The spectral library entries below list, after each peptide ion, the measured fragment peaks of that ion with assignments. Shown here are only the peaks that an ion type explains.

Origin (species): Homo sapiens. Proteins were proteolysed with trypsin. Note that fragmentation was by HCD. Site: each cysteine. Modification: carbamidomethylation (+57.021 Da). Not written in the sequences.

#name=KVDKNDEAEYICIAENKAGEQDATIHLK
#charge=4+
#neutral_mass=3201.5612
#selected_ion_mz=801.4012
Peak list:
129.103  103 (y1-H2O)
136.076  110 (immonium Y)
246.127  58 (internal-IC-CO)
260.197  35 (y2)
274.123  73 (internal-IC)
343.198  38 (b3)
397.256  56 (y3)
450.725  32 (b8^2+)
515.247  152 (b9^2+)
587.774  50 (b10-H2O^2+)
588.268  73 (b10-NH3^2+)
596.779  493 (b10^2+)
611.389  45 (y5)
633.321  203 (y17^3+)
644.316  34 (b11-H2O^2+)
644.811  54 (b11-NH3^2+)
653.321  359 (b11^2+)
655.857  27 (y12^2+)
671.016  92 (y18^3+)
682.427  63 (y6)
712.880  126 (y13^2+)
724.828  27 (b12-NH3^2+)
725.372  49 (y19^3+)
733.337  276 (b12^2+)
777.402  255 (y14^2+)
789.880  155 (b13^2+)
796.901  27 (parent-H2O^4+)
797.146  118 (parent-NH3^4+)
797.402  145 (parent-NH3^4+ isotope)
804.412  46 (y15-NH3^2+)
812.920  806 (y15^2+)
825.397  66 (b14^2+)
829.406  30 (b7)
860.459  26 (y16-H2O^2+)
869.463  503 (y16^2+)
900.446  51 (b8)
925.515  40 (y8)
940.473  33 (y17-H2O^2+)
940.968  92 (y17-NH3^2+)
949.478  999 (y17^2+)
1006.020  218 (y18^2+)
1029.488  133 (b9)
1087.552  78 (y19^2+)
1111.578  58 (y10)
1182.615  44 (y11)
1192.552  130 (b10)
1305.636  105 (b11)
END
Confidence: 0.99

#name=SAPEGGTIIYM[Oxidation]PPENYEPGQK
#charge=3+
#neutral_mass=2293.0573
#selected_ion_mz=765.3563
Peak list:
129.102  111 (y1-H2O)
130.086  31 (y1-NH3)
131.081  106 (a2)
136.075  420 (immonium Y)
147.112  65 (y1)
159.076  58 (b2)
195.113  27 (internal-PP)
199.107  43 (internal-PE-CO)
215.139  25 (internal-TI)
227.102  108 (internal-PE)
284.122  47 (internal-PEG)
311.105  71 (internal-YM[Oxidation])
324.155  30 (internal-PPE)
341.143  40 (internal-PEN)
424.185  100 (b5-H2O)
429.243  332 (y4)
438.194  26 (internal-PPEN)
442.192  40 (b5)
531.246  69 (y9^2+)
537.268  74 (internal-IIYM[Oxidation])
555.276  106 (internal-PEGGTI)
558.283  32 (y5)
571.264  31 (y10-NH3^2+)
579.773  999 (y10^2+)
582.246  25 (b7-H2O)
601.254  22 (internal-PPENY)
653.288  49 (y11^2+)
695.335  45 (b8-H2O)
721.348  35 (y6)
730.300  116 (internal-PPENYE)
808.410  25 (b9-H2O)
826.425  51 (b9)
835.389  54 (y7)
964.434  26 (y8)
1061.485  116 (y9)
1158.538  381 (y10)
END
Confidence: 0.99

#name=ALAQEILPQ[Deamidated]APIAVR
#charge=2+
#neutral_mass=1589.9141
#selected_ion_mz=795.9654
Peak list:
101.072  86 (immonium Q)
157.134  94 (a2)
175.119  132 (y1)
185.129  154 (b2)
200.103  136 (internal-AQ)
215.139  39 (internal-EI-CO)
243.134  49 (internal-EI)
256.166  47 (b3)
258.108  80 (internal-QE)
298.142  29 (internal-PQ[Deamidated]A)
313.188  40 (internal-LAQ)
329.146  96 (internal-AQE)
353.183  28 (internal-QEI-H2O)
371.194  73 (internal-QEI)
384.225  45 (b4)
442.230  81 (internal-LAQE)
485.273  32 (a5)
496.242  29 (b5-NH3)
513.267  138 (b5)
626.397  103 (y6)
739.433  28 (b7)
852.494  999 (y8)
965.578  341 (y9)
1078.662  162 (y10)
1207.703  82 (y11)
END
Confidence: 0.99

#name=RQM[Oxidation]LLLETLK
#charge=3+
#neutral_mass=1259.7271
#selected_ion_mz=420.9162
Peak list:
129.102  56 (y1-H2O)
130.087  51 (y1-NH3)
147.113  93 (y1)
187.144  19 (internal-TL-CO)
199.181  30 (internal-LL-CO)
215.140  35 (internal-TL)
216.605  42 (b3^2+)
227.175  23 (internal-LL)
243.133  59 (internal-LE)
260.197  74 (y2)
285.166  102 (b2)
326.171  71 (internal-LET-H2O)
343.236  10 (y3-H2O)
344.182  94 (internal-LET)
361.244  159 (y3)
368.203  38 (b3-CH4SO)
432.202  692 (b3)
457.268  21 (internal-LLET)
472.278  102 (y4-H2O)
481.287  42 (b4-CH4SO)
490.287  219 (y4)
517.292  165 (a4)
545.287  873 (b4)
585.364  46 (y5-H2O)
594.374  34 (b5-CH4SO)
603.371  999 (y5)
630.375  22 (a5)
658.371  170 (b5)
716.456  223 (y6)
829.539  30 (y7)
END
Confidence: 0.99

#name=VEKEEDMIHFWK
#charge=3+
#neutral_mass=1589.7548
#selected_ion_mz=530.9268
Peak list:
102.056  189 (immonium E)
104.053  108 (immonium M)
110.072  639 (immonium H)
120.081  410 (immonium F)
129.103  999 (y1-H2O)
130.087  222 (y1-NH3)
147.113  257 (y1)
159.092  159 (immonium W)
201.124  345 (a2)
229.119  84 (b2)
309.163  61 (y4^2+)
316.164  49 (y2-NH3)
333.193  187 (y2)
387.189  44 (internal-EKE)
398.220  56 (internal-IHF)
480.263  142 (y3)
617.319  117 (y4)
746.346  54 (y11^2+)
END
Confidence: 0.99